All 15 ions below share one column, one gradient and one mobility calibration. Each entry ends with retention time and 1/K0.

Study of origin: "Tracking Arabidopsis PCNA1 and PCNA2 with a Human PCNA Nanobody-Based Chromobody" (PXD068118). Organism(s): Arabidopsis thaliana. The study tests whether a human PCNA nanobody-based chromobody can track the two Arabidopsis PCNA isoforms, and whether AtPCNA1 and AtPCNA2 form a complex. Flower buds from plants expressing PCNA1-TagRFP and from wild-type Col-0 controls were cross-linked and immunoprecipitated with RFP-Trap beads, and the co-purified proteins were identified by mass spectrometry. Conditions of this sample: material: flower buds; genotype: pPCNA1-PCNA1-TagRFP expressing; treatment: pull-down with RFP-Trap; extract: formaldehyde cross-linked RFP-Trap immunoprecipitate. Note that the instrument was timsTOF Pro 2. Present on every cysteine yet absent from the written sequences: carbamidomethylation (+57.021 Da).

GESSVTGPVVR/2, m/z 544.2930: 17.2 min, 1/K0 0.851
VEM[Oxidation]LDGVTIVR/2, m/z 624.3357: 40.4 min, 1/K0 0.903
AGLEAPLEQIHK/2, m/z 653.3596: 34.1 min, 1/K0 0.967
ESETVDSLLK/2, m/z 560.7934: 35.4 min, 1/K0 0.874
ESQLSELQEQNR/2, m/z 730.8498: 19.5 min, 1/K0 0.954
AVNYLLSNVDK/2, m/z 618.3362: 40.9 min, 1/K0 0.904
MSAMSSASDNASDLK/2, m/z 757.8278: 18.9 min, 1/K0 0.998
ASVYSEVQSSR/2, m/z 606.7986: 16.9 min, 1/K0 0.890
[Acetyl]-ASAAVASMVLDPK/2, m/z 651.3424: 66.8 min, 1/K0 0.986
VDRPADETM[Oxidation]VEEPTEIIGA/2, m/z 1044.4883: 45.8 min, 1/K0 1.141
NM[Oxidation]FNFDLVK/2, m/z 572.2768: 52.9 min, 1/K0 0.880
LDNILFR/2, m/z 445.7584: 47.3 min, 1/K0 0.779
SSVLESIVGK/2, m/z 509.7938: 46.9 min, 1/K0 0.831
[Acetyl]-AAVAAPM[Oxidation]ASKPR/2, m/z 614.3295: 16.0 min, 1/K0 0.960
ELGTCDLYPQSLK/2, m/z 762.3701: 42.8 min, 1/K0 1.016